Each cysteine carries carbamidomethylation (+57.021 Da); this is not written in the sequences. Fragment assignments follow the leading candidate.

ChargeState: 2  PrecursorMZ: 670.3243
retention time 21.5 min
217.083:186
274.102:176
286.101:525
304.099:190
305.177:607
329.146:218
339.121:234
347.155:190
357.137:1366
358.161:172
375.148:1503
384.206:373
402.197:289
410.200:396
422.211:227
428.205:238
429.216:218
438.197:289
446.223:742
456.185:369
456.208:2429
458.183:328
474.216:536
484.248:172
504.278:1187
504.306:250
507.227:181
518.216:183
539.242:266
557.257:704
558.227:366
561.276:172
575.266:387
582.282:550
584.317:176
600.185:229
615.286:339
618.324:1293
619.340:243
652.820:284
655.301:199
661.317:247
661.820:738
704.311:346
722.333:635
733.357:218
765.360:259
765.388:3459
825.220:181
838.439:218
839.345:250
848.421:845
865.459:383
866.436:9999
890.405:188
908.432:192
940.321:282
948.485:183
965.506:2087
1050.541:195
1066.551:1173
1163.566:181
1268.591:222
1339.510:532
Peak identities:
305.177  y3
504.278  y5
618.324  y6
765.388  y7
866.436  y8
965.506  y9
1066.551  y10
1268.591  y12
274.102  b3
375.148  b4
474.216  b5
575.266  b6
722.333  b7
848.421  y8-H2O
948.485  y9-NH3
1163.566  y11-H2O
582.282  y11-H2O^2
357.137  b4-H2O
456.208  b5-H2O
557.257  b6-H2O
704.311  b7-H2O
347.155  a4
446.223  a5
661.317  precursor-H2O^2
661.820  precursor-NH3^2
217.083  int DT
Peptide: ASDTVTFNAQASK, probability 99%
Modifications: none
Theoretical neutral mass: 1338.6416 Da
Precursor mass error: -5.6 ppm
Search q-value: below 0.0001
Taxon: Caulobacter vibrioides
Measured neutral mass: 1338.634 Da

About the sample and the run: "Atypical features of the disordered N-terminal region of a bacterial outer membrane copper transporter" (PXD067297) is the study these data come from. Sample source (organism): Caulobacter vibrioides NA1000. Protease for the digest: trypsin. Spectrometer: timsTOF Pro.